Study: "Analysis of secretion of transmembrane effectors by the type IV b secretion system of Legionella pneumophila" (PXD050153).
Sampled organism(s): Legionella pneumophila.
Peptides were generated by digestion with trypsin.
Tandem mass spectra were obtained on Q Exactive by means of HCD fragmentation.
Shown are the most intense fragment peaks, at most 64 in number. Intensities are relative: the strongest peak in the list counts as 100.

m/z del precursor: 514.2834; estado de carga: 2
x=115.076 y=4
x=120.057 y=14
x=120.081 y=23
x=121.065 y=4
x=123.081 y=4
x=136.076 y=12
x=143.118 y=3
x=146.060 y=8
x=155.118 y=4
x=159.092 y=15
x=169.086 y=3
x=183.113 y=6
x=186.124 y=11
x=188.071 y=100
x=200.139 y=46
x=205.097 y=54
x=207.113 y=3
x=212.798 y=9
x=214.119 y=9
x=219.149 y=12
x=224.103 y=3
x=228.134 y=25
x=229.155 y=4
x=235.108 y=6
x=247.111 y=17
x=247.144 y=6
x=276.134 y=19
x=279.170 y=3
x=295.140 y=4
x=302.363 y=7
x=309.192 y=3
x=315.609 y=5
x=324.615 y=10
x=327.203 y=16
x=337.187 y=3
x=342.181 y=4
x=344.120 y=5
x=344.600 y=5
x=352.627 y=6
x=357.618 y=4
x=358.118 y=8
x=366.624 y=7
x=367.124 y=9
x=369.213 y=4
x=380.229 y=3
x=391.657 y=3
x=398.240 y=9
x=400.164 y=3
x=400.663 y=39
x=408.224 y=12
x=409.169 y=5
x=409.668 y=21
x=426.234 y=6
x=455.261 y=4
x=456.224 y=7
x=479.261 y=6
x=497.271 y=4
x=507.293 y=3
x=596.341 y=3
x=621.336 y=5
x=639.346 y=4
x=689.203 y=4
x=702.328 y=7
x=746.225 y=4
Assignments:
- imm. W, 159.092
- a2, 200.139
- y1, 205.097
- b2, 228.134
- y2, 276.134
- b3-18, 309.192
- b3, 327.203
- internal-PSLA, 369.213
- b4-18, 380.229
- b4, 398.240
- b5, 455.261
- b7-18, 621.336
- b7, 639.346
Best hit: NIVAGPSLAW
Estimated probability: 99%
Also possible: -
PTMs: none | Calculated monoisotopic mass: 1026.5498 Da | Precursor error: +2.3 ppm | Bond coverage: 7 of 9 | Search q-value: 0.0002 | Neutral mass: 1026.552 Da | Specificity: one end was not made by the enzyme